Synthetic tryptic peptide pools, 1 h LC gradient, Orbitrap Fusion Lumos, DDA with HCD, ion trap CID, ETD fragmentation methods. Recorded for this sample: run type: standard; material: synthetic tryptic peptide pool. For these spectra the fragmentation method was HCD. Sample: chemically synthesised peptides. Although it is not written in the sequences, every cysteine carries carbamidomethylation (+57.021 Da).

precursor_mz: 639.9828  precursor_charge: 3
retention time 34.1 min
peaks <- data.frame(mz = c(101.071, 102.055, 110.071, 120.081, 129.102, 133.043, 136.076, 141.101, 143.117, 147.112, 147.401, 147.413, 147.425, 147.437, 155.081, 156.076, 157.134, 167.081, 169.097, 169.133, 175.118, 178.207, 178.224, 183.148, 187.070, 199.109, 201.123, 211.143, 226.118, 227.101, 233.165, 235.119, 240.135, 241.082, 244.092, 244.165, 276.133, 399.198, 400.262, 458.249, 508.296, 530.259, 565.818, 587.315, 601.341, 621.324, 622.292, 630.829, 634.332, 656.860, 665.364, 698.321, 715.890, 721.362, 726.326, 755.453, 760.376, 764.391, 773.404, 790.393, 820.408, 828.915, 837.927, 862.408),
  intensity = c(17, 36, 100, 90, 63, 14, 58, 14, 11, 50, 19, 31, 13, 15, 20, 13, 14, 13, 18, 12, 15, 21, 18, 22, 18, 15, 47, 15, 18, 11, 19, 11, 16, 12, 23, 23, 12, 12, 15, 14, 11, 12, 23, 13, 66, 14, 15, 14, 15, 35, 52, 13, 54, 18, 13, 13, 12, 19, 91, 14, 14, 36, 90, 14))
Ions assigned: 101.07 imm(Q), 102.06 imm(E), 120.08 imm(F), 129.10 y_1-H2O, 147.11 y_1, 187.07 int(GE), 244.09 b_3, 244.17 y_2, 565.82 y_10++, 601.34 y_11++, 656.86 y_12-NH3++, 665.36 y_12++, 715.89 y_13++, 755.45 y_7, 764.39 y_14-H2O++, 773.40 y_14++, 837.93 y_15++
Call: GGEEDTQAFDIGALRNPK
Certainty: 0.99
Competing matches: none found
Modified residues: none | Chemical formula: C81H128N24O30 | Theoretical neutral mass: 1916.9228 Da | Intensity explained: 46% | Backbone bonds with an ion: 9 of 17 | Precursor neutral mass: 1916.927 Da | Peptide ends: one end was not made by the enzyme